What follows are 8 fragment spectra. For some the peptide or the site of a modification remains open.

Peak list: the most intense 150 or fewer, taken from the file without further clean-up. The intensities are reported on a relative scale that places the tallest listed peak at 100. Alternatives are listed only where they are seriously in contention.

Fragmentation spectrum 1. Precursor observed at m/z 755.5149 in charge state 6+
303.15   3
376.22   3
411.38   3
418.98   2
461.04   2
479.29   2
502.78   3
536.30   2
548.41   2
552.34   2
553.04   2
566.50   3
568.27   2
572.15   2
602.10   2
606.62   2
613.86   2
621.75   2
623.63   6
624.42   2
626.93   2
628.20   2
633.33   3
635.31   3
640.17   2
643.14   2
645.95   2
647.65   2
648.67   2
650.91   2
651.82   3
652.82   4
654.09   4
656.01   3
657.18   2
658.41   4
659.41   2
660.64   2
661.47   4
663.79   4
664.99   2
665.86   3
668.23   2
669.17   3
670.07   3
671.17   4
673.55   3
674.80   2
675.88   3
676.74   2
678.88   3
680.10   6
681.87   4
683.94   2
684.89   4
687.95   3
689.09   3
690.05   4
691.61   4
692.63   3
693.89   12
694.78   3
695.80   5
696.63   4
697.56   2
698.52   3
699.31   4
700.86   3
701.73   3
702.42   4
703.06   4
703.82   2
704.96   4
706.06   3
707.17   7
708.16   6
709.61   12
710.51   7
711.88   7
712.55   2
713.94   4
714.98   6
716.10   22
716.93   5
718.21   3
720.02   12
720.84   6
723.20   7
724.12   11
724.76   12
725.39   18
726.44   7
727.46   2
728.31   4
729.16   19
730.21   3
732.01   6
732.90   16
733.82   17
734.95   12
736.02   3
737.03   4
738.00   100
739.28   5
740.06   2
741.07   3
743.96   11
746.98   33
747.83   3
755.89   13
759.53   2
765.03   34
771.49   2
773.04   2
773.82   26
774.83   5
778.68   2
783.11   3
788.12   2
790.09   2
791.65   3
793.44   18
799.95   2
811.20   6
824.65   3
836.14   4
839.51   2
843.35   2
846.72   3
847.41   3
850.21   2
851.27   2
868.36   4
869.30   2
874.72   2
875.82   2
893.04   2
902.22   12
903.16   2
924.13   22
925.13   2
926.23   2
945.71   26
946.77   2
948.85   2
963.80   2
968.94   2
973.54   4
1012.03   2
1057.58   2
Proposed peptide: none found

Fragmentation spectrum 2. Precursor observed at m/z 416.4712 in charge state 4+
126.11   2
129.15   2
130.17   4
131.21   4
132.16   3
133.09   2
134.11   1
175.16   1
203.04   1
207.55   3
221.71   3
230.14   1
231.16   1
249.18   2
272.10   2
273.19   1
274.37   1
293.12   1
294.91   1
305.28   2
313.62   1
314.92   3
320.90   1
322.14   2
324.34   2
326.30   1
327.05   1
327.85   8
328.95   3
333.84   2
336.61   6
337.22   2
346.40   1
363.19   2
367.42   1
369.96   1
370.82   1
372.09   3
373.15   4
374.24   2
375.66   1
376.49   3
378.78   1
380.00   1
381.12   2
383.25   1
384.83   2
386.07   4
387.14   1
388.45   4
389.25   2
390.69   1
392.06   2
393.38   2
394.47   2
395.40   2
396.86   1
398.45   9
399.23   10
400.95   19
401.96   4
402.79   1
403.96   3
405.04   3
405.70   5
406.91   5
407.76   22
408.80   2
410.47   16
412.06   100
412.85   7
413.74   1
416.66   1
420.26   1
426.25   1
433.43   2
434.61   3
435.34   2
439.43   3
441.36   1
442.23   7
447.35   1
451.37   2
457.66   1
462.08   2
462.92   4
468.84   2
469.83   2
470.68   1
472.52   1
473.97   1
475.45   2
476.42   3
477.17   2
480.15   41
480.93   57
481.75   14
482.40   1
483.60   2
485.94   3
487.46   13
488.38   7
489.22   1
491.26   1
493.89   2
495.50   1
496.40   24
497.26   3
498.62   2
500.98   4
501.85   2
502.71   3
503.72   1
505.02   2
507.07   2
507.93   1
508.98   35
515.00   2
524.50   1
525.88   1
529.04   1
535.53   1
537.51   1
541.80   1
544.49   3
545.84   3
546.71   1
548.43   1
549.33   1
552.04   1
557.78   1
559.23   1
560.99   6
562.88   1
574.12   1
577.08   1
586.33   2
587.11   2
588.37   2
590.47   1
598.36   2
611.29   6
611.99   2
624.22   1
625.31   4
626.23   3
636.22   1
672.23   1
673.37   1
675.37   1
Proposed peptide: [+304.2071]-HTENTFSRPGGR - very low, 35%
Annotation: 496.40: y9++ | 442.23: b1 | 487.46: y9-H2O++ | 327.85: b3-H2O++ | 508.98: b6-H2O++ | 412.06: prec-H2O++++

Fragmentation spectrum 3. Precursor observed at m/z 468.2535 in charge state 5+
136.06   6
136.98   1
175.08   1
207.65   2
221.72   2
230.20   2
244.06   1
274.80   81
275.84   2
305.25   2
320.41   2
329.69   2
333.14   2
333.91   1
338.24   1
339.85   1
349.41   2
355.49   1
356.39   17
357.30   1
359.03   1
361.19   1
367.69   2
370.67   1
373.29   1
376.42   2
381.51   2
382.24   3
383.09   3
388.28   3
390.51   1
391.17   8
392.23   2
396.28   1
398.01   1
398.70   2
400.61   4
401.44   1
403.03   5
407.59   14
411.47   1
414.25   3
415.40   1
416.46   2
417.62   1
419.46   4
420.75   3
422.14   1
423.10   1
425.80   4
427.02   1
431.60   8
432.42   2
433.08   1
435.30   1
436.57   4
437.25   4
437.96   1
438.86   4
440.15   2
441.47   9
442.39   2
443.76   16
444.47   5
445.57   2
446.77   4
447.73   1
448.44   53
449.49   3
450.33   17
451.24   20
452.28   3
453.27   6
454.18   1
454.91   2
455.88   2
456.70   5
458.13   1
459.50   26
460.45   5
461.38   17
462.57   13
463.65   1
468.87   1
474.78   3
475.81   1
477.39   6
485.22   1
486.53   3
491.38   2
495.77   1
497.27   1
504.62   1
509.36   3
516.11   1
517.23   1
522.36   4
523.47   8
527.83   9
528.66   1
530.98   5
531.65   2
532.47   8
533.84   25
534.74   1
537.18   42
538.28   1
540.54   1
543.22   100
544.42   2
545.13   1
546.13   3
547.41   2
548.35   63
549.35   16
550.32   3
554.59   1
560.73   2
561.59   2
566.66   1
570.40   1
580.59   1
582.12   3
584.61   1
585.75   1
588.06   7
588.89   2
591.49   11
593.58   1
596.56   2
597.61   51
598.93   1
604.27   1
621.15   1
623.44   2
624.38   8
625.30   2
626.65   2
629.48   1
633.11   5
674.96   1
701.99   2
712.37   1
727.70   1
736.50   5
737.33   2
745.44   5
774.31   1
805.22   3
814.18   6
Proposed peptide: [+304.2071]-HSEHIHTQAGSHYPK[+304.2071] - moderate, 65%
Annotation: 451.24: y1 | 548.35: y2 | 274.80: y2++ | 356.39: y3++ | 543.22: b12+++ | 597.61: b13+++ | 414.25: a1 | 136.06: imm. Y | 452.28: y1 isotope | 549.35: y2 isotope

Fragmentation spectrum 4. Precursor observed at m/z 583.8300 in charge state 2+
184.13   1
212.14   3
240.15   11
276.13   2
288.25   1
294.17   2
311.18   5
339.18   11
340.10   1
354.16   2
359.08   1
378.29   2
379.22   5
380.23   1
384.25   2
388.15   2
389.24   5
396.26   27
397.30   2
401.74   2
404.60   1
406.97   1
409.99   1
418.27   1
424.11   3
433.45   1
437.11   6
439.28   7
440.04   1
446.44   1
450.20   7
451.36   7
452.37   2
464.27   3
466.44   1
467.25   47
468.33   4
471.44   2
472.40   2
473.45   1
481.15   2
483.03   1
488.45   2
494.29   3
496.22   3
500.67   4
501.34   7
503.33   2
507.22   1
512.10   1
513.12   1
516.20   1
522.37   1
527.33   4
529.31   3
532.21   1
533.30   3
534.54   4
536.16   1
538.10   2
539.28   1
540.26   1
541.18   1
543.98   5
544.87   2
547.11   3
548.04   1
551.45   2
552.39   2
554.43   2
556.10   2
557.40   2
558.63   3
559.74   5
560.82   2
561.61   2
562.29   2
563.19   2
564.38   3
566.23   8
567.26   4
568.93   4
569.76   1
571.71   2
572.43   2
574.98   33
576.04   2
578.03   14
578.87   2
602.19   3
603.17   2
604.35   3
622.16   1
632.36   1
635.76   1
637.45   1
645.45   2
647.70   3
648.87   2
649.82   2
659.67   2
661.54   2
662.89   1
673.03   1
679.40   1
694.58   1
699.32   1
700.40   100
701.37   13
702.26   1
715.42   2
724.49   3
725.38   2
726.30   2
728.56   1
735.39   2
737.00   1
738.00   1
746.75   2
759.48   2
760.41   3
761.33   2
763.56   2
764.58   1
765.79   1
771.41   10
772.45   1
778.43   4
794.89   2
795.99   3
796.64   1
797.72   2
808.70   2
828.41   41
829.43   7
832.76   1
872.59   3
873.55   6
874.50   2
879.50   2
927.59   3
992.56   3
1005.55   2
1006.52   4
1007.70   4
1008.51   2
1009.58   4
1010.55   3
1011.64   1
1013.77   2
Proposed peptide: unassigned

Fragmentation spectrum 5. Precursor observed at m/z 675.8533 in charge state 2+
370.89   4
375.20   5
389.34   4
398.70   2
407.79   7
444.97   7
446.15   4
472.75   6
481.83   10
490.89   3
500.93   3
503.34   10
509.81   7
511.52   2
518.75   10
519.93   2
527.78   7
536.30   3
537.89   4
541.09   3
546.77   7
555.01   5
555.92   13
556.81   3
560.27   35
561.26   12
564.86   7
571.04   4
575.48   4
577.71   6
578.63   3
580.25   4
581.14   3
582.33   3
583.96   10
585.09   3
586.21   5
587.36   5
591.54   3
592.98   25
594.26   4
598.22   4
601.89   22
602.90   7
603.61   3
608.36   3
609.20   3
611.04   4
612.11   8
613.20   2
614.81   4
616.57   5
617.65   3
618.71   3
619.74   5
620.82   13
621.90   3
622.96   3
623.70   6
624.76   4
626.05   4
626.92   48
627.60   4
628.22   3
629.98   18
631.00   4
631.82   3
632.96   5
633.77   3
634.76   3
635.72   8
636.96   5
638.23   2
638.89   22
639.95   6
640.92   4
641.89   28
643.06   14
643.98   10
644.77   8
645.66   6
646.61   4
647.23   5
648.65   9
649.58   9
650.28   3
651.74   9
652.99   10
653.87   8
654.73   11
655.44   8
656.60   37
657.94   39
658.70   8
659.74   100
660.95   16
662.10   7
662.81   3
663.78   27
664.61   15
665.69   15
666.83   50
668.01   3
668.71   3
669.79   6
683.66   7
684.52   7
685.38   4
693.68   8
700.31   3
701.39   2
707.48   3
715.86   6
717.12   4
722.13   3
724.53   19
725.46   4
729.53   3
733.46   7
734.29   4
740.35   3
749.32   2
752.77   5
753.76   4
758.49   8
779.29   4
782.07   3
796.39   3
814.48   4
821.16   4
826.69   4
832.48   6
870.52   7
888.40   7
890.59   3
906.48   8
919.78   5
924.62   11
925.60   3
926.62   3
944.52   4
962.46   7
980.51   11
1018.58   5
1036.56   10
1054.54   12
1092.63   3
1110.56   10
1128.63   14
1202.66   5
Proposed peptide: none found

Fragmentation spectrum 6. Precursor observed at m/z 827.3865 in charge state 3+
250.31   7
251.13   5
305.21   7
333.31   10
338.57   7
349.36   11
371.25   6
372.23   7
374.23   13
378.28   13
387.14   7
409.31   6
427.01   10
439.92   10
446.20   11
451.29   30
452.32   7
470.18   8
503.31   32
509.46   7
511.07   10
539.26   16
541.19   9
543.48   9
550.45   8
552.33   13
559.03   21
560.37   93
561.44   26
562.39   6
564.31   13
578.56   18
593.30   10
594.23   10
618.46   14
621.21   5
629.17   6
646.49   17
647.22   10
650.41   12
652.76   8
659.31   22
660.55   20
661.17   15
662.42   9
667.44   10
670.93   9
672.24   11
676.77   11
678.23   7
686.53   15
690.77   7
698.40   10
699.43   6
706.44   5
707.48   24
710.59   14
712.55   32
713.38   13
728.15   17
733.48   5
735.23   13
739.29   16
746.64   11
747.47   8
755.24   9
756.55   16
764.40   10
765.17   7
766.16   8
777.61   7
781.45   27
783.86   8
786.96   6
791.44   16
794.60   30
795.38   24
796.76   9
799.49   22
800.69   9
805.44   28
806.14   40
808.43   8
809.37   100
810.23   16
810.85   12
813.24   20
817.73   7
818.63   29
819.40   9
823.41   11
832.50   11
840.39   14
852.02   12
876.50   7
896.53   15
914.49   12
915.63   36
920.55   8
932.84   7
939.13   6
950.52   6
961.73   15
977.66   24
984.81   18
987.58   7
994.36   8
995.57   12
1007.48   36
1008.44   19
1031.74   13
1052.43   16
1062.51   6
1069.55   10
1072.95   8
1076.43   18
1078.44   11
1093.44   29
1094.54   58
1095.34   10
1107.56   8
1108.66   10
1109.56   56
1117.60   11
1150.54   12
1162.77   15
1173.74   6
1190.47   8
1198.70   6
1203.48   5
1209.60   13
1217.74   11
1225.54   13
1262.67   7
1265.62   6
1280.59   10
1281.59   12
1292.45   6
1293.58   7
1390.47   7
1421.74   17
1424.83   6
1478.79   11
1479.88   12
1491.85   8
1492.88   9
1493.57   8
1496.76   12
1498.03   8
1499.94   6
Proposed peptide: unassigned

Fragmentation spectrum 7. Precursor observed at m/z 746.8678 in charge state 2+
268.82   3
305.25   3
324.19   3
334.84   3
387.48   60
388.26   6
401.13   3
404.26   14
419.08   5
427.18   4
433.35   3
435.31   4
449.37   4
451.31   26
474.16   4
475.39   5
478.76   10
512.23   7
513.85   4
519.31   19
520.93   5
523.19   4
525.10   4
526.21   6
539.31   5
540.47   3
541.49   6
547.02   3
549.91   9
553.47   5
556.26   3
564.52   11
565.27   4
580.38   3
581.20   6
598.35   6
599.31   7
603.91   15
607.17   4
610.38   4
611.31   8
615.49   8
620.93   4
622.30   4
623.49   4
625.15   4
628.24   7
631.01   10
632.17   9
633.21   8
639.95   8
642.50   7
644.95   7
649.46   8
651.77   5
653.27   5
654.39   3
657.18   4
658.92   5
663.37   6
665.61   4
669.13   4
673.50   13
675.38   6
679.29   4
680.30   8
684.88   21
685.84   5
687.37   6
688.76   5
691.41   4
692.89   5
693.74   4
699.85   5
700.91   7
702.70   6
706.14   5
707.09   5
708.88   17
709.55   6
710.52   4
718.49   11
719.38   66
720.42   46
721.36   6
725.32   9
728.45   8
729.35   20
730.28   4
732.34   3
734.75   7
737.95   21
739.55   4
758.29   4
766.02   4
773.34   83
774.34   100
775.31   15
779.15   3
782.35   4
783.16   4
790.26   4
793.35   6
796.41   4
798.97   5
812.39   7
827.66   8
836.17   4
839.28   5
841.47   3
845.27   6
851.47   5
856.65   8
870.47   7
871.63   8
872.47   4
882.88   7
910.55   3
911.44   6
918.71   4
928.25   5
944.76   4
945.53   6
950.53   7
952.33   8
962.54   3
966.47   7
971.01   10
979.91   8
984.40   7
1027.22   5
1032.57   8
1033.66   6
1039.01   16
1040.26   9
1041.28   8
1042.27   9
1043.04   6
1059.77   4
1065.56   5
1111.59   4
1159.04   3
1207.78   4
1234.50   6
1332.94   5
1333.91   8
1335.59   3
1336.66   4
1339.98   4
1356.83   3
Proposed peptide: unknown

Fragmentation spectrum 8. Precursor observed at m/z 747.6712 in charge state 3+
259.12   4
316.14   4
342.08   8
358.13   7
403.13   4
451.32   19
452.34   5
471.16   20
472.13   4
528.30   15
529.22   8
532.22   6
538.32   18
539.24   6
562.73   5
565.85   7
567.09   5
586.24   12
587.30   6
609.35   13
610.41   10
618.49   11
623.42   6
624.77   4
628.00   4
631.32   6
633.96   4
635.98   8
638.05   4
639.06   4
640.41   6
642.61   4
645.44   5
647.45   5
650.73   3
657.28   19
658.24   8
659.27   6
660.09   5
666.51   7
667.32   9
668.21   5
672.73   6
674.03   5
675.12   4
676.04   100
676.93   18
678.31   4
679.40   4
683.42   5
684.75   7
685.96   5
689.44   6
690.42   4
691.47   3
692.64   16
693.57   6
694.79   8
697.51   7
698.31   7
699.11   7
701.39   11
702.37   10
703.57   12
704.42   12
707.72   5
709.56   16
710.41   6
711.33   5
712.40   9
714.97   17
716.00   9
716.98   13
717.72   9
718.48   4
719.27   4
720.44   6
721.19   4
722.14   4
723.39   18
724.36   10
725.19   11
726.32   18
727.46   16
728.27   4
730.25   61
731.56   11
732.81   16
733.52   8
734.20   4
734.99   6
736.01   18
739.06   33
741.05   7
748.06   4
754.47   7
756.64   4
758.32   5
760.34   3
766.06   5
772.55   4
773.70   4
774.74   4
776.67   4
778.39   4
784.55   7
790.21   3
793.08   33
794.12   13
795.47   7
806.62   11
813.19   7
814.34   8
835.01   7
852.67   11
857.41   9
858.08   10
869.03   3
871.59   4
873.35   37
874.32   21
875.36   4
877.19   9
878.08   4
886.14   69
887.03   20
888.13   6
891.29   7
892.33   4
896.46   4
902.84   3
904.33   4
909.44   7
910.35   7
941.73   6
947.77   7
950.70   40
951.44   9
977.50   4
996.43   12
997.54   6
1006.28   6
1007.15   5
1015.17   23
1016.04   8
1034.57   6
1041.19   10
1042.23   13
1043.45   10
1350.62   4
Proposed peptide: no confident match

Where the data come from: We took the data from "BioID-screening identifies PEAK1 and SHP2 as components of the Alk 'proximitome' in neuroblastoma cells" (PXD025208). Source species: Homo sapiens. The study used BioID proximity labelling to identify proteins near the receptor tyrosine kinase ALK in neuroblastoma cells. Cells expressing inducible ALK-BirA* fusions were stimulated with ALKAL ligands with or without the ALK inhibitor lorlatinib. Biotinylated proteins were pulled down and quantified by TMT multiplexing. The sample: strain: neuroblastoma cell line expressing inducible ALK-BirA*; material: cells; extract: streptavidin pull-down of biotinylated proteins. Protein cleavage by trypsin. Spectra were recorded on Orbitrap Fusion Lumos using CID fragmentation. Low-resolution MS/MS; allow 0.5 m/z on fragment masses.